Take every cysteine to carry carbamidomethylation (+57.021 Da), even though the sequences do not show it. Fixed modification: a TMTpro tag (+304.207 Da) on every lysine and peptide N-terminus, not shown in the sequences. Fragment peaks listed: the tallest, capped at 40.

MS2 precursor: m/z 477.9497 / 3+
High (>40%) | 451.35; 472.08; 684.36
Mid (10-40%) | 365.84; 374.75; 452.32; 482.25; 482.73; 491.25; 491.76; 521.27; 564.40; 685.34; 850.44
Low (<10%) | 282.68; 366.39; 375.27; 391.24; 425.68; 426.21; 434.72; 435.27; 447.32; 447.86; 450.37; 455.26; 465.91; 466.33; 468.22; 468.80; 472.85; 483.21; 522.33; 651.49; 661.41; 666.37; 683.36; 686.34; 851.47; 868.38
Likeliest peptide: SEYPSIK
ID confidence: 0.99
Modifications: only the fixed ones; Error: +0.4 ppm; Cleavages seen: 5 of 6; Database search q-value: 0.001
Peak identities:
y2^2: 282.68
y4-H2O^2: 365.84
y4^2: 374.75
b4^2: 391.24
b5-H2O^2: 425.68
b5^2: 434.72
y5-H2O^2: 447.32
y1: 451.35
y1 isotope: 452.32
precursor-H2O^3: 472.08
b6-H2O^2: 482.25
b6^2: 491.25
b2: 521.27
b2 isotope: 522.33
y2: 564.40
y3: 651.49
b3-H2O: 666.37
b3: 684.36
b3 isotope: 685.34
b5-H2O: 850.44
b5-H2O isotope: 851.47
b5: 868.38

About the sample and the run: Origin (species): Macaca mulatta. The sample: run type: fraction series; material: seminal fluid; mixed conditions: pre-THC, moderate THC, heavy THC and post-discontinuation samples plus pooled reference. Protein cleavage by trypsin. Acquired on Orbitrap Fusion. Fragments were measured at unit resolution, so match them within 0.5 m/z.